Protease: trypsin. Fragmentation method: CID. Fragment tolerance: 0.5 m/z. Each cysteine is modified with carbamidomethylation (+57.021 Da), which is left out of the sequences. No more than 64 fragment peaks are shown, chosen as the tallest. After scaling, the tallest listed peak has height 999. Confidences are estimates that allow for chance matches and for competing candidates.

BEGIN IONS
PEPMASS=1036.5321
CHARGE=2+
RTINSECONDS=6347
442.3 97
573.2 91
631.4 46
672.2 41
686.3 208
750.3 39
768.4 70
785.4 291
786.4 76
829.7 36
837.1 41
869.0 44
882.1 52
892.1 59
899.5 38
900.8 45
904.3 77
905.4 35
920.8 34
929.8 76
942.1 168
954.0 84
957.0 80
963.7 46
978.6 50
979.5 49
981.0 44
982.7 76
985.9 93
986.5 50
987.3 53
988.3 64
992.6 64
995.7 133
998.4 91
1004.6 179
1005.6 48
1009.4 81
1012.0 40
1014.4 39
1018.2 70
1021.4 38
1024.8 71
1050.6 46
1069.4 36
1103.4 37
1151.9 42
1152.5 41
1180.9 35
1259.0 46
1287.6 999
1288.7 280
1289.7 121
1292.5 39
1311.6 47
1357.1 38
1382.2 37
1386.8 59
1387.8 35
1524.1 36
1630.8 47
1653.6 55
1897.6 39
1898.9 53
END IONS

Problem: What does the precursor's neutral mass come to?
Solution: (m/z − 1.00728) × 2 = 2071.050 Da.

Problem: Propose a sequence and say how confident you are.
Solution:
#1 [Acetyl]-ATNIEDVPSVELMTELLR, 99%

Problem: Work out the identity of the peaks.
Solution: 442.3 [b4+] | 631.4 [y5+] | 686.3 [b6+] | 768.4 [b7-NH3+] | 785.4 [b7+] | 786.4 [b7+ 13C] | 986.5 [y8-H2O+] | 1004.6 [y8+] | 1005.6 [y8+ 13C] | 1050.6 [b10-H2O+] | 1287.6 [y11+] | 1288.7 [y11+ 13C] | 1386.8 [y12+] | 1387.8 [y12+ 13C] | 1630.8 [y14+]

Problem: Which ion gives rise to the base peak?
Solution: The ion y11+ accounts for m/z 1287.6: the last 11 residues (PSVELMTELLR), charge 1+.

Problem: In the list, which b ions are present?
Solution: b4, b6 and b7.